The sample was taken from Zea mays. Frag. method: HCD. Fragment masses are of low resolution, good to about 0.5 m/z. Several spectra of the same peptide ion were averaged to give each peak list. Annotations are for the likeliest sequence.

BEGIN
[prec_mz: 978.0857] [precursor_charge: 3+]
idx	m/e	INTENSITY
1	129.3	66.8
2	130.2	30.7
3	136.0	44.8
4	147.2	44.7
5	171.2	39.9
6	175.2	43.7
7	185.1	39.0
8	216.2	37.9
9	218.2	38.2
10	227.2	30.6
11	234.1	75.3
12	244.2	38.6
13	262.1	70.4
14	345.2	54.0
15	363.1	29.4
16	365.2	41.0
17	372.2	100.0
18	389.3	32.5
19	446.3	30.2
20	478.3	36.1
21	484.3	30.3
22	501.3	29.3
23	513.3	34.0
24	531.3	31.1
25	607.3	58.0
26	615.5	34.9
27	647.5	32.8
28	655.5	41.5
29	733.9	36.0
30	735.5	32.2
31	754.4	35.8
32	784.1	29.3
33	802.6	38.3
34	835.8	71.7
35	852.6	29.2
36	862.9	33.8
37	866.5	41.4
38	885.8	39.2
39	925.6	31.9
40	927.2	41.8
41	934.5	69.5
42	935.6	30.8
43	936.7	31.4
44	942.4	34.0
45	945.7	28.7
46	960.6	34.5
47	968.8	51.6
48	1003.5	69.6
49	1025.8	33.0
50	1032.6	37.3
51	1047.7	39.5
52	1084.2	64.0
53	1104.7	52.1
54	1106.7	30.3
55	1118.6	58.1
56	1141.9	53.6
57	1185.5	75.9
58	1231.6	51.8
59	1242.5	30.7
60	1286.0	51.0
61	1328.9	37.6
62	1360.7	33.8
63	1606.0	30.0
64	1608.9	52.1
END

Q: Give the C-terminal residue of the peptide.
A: Lysine (K)

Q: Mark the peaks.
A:
mz,ion
147.2,y1
218.2,y2
234.1,a2
244.2,b2-H2O
262.1,b2
345.2,b3-H2O
363.1,b3
365.2,y3
478.3,y4
607.3,y5
754.4,y13++
862.9,y15++
866.5,y8
927.2,y16++
1003.5,y9
1084.2,y19++
1118.6,y10
1141.9,y20++
1185.5,y21++
1231.6,y11
1242.5,y22++
1286.0,y23++
1360.7,y12
1608.9,y14

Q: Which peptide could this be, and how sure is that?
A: C(cam)TTSNSDSQVEDTFELDHSGDELFAK (99%)